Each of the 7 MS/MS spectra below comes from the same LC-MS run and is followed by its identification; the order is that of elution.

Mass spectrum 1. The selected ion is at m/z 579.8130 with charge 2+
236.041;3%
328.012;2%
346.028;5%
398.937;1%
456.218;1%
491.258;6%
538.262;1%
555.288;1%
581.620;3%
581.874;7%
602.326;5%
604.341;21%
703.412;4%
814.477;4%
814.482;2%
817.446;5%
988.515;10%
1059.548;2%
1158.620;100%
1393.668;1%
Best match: VAGNNVLTTGGR
Posterior probability: 99%
Formula: C47H83N17O17
Calculated mass: 1157.6153 Da
Error: -3.3 ppm
Order not fixed by the main ion series: G3-N4, T8-R12
Fragment assignments: {"491.258": "y5", "604.341": "y6", "703.412": "y7", "817.446": "y8", "988.515": "y10", "1059.548": "y11", "456.218": "b5", "555.288": "b6", "538.262": "b6-NH3", "1158.620": "precursor"}

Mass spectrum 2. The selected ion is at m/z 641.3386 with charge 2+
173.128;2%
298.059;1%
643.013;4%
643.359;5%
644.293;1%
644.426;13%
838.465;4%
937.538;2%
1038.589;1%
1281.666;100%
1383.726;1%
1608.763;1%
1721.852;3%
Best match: DGATVDKTFTVK
Posterior probability: 90%
Formula: C56H92N14O20
Calculated mass: 1280.6612 Da
Error: +1.1 ppm
Order not fixed by the main ion series: D1-A3, D6-K12
Fragment assignments: {"838.465": "y7", "937.538": "y8", "1038.589": "y9", "1281.666": "precursor"}

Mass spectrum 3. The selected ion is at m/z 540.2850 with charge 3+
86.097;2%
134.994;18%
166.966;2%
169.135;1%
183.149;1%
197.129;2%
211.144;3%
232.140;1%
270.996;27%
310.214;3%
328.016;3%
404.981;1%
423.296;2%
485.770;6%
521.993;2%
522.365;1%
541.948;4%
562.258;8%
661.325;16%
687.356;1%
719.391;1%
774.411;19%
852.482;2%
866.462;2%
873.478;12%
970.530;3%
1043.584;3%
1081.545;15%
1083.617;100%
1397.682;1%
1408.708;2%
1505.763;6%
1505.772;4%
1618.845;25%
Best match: IPGASQAQFDELSKK
Posterior probability: 90%
Formula: C71H115N19O24
Calculated mass: 1617.8362 Da
Error: -1.9 ppm
Order not fixed by the main ion series: G3-Q8, D10-K15
Fragment assignments: {"719.391": "y6", "866.462": "y7", "1408.708": "y13", "1505.763": "y14", "211.144": "b2", "183.149": "a2", "1618.845": "precursor", "86.097": "immonium L/I"}

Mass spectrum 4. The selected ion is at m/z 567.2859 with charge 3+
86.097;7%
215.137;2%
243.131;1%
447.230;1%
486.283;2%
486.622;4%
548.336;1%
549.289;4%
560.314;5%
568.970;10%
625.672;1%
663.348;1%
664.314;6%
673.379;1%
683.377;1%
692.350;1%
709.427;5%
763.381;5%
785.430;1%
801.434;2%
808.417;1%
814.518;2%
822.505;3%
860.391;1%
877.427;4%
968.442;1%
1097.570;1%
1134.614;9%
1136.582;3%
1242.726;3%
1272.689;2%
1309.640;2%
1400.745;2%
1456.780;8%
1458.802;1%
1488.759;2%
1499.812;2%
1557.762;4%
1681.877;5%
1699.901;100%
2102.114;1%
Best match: AATFIEVC[Carbamidomethyl]GDKFDVK
Posterior probability: 90%
Formula: C76H118N18O24S
Calculated mass: 1698.8287 Da
Error: +4.2 ppm
Order not fixed by the main ion series: T3-F4, I5-V7, G9-K15
Fragment assignments: {"808.417": "y7", "968.442": "y8", "1309.640": "y11", "1557.762": "y13", "86.097": "immonium L/I"}

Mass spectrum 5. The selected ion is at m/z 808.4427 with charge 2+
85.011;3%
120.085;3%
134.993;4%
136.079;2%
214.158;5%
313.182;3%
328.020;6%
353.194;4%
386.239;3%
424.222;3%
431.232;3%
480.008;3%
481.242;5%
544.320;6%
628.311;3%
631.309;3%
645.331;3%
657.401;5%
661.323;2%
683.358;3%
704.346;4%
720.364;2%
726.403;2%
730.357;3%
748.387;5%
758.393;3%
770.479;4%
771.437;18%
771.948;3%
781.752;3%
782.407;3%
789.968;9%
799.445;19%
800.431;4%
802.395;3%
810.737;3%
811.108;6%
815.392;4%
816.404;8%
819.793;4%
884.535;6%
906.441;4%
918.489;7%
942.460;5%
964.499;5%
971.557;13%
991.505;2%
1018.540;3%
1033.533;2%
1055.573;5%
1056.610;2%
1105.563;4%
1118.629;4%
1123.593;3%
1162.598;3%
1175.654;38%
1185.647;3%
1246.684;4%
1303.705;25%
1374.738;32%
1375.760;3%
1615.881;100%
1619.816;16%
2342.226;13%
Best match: QLAGAGFSNLLLQQR
Posterior probability: 90%
Formula: C71H118N22O21
Calculated mass: 1614.8842 Da
Error: -8.3 ppm
Order not fixed by the main ion series: Q1-L2, Q13-R15
Fragment assignments: {"431.232": "y3", "544.320": "y4", "657.401": "y5", "770.479": "y6", "884.535": "y7", "971.557": "y8", "1118.629": "y9", "1175.654": "y10", "1246.684": "y11", "1303.705": "y12", "1374.738": "y13", "313.182": "b3", "645.331": "b7", "1185.647": "b12", "424.222": "b5-NH3", "481.242": "b6-NH3", "628.311": "b7-NH3", "942.460": "b10-NH3", "214.158": "a2", "799.445": "precursor-H2O^2+", "1615.881": "precursor"}

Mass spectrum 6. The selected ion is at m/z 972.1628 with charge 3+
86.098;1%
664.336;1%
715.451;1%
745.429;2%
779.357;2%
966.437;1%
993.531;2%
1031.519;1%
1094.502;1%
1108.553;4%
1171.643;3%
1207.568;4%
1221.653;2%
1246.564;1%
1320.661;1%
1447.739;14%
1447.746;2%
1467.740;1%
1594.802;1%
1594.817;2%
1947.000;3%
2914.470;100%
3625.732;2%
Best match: GNYSMGVKEQIIFPEIDYDKIDALR
Posterior probability: 90%
Formula: C131H204N32O41S
Calculated mass: 2913.4582 Da
Error: +2.9 ppm
Order not fixed by the main ion series: G1-E9, P14-E15, Y18-D19, K20-R25
Fragment assignments: {"715.451": "y6", "993.531": "y8", "1108.553": "y9", "1221.653": "y10", "1447.746": "y12", "1594.817": "y13", "966.437": "b9", "1094.502": "b10", "1207.568": "b11", "1320.661": "b12", "1467.740": "b13", "2914.470": "precursor", "86.098": "immonium L/I"}

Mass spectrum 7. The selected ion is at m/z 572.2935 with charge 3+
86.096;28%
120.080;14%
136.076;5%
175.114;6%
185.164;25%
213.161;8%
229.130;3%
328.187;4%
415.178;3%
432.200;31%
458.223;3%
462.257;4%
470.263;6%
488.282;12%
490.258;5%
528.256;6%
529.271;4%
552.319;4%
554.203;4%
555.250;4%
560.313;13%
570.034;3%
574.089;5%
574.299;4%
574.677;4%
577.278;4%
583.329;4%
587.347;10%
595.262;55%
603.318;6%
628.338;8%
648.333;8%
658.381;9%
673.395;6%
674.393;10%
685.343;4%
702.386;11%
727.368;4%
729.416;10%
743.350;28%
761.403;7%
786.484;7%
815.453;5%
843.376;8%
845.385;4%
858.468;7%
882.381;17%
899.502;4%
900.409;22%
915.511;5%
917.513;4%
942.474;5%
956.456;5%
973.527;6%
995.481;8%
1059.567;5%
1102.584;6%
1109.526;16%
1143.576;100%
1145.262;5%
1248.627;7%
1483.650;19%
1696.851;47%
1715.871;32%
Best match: LVDFINLGTFYPC[Carbamidomethyl]R
Posterior probability: 99%
Formula: C80H119N19O21S
Calculated mass: 1713.8549 Da
Error: +2.2 ppm
Order not fixed by the main ion series: L1-V2, F4-N6, P12-R14
Fragment assignments: {"432.200": "y3", "595.262": "y4", "843.376": "y6", "900.409": "y7", "213.161": "b2", "328.187": "b3", "702.386": "b6", "815.453": "b7", "973.527": "b9", "415.178": "y3-NH3", "882.381": "y7-H2O", "995.481": "y8-H2O", "1109.526": "y9-H2O", "555.250": "y9-H2O^2+", "743.350": "y12-NH3^2+", "685.343": "b6-NH3", "1102.584": "b10-H2O", "185.164": "a2", "488.282": "internal FINL", "86.096": "immonium L/I", "120.080": "immonium F", "136.076": "immonium Y"}

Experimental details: Sample source (organism): Pseudomonas fluorescens. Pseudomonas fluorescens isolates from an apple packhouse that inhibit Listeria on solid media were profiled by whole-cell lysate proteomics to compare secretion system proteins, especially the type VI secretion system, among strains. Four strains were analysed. Cultures grown 24 h in BHI broth, pelleted; whole-cell lysates urea-denatured, cysteines alkylated with iodoacetamide, trypsin digested; nanoLC-MS/MS on TripleTOF 6600 with information-dependent acquisition, ProteinPilot search against UniProt P. fluorescens. Sample details: material: cells; medium: BHI broth; time: 24 h growth; extract: whole-cell lysate, tryptic digest. Proteins were digested with trypsin. Source instrument: TripleTOF 6600.